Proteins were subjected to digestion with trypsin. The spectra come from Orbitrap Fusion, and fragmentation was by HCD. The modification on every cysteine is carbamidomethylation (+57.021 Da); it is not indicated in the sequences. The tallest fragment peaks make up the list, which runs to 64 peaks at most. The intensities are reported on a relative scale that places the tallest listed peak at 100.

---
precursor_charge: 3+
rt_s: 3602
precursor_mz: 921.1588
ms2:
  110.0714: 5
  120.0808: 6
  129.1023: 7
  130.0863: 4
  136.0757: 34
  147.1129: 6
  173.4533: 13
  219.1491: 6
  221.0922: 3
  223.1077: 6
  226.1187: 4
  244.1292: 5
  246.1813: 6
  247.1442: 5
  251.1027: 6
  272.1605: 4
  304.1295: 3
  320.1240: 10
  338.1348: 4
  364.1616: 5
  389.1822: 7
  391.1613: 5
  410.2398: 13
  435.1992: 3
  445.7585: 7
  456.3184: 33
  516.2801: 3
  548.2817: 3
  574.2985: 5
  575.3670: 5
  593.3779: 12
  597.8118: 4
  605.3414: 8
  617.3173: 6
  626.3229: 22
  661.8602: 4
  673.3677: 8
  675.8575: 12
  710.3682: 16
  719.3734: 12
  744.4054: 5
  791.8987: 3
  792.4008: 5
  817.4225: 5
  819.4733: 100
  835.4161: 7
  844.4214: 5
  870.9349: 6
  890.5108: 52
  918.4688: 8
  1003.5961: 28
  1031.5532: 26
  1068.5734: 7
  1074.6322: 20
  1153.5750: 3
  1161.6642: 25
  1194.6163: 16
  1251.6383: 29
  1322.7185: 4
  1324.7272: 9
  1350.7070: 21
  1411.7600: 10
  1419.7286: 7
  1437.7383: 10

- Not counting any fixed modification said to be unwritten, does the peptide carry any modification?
  No modifications to list.

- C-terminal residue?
  K, lysine.

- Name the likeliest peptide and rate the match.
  {"VFTTRPDTIYGVSYSALAPEHPIVK": "99%"}

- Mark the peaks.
  147.11 = y1, 246.18 = y2, 456.32 = y4, 593.38 = y5, 819.47 = y7, 410.24 = y7++, 890.51 = y8, 445.76 = y8++, 1003.60 = y9, 1074.63 = y10, 1161.66 = y11, 1324.73 = y12, 1411.76 = y13, 247.14 = b2, 605.34 = b5, 817.42 = b7, 918.47 = b8, 1031.55 = b9, 516.28 = b9++, 1194.62 = b10, 597.81 = b10++, 1251.64 = b11, 626.32 = b11++, 1350.71 = b12, 675.86 = b12++, 1437.74 = b13, 719.37 = b13++, 844.42 = b15++, 1153.58 = b21++, 129.10 = y1-H2O, 130.09 = y1-NH3, 617.32 = b11-H2O++, 1419.73 = b13-H2O, 710.37 = b13-H2O++, 791.90 = b14-H2O++, 835.42 = b15-H2O++, 870.93 = b16-H2O++, 219.15 = a2, 1322.72 = a12, 221.09 = internal-YG, 223.11 = internal-SY-CO, 226.12 = internal-GVS-H2O, 244.13 = internal-GVS, 251.10 = internal-SY, 272.16 = internal-SAL, 320.12 = internal-SYS-H2O, 338.13 = internal-SYS, 364.16 = internal-PEH, 435.20 = internal-APEH, 574.30 = internal-PEHPI, 673.37 = internal-PEHPIV, 110.07 = immonium H, 120.08 = immonium F, 136.08 = immonium Y, 792.40 = b14-H2O++ isotope